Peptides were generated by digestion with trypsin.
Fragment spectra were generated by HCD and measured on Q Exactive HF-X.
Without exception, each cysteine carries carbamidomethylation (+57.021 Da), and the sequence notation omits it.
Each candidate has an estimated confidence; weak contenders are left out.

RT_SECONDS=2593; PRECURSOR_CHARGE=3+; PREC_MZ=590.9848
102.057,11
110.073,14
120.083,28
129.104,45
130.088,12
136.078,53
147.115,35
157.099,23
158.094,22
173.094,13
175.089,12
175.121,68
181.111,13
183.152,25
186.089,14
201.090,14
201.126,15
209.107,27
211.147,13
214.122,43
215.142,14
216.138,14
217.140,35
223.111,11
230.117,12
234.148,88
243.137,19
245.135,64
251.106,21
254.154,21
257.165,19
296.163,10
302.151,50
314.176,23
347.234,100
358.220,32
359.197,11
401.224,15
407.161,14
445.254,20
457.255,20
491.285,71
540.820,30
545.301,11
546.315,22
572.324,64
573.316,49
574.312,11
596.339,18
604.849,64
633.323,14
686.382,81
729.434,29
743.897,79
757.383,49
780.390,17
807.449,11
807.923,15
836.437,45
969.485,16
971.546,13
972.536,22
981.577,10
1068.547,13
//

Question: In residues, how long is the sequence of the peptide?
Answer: It has 16 residues.

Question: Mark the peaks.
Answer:
E immonium: 102.057
a2: 129.104
Y immonium: 136.078
b2: 157.099
y1-NH3: 158.094
y1: 175.121
internal-GGA: 186.089
b3: 214.122
internal-N[Deamidated]YQ: 407.161
y8 2+: 491.285
y9 2+: 540.820
y10-NH3 2+: 596.339
y10 2+: 604.849
y11 2+: 686.382
y12 2+: 743.897
y14 2+: 807.923
y15 2+: 836.437

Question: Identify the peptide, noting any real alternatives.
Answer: VGGAN[Deamidated]YQVPIEVRPDR
Chance of being right: 99%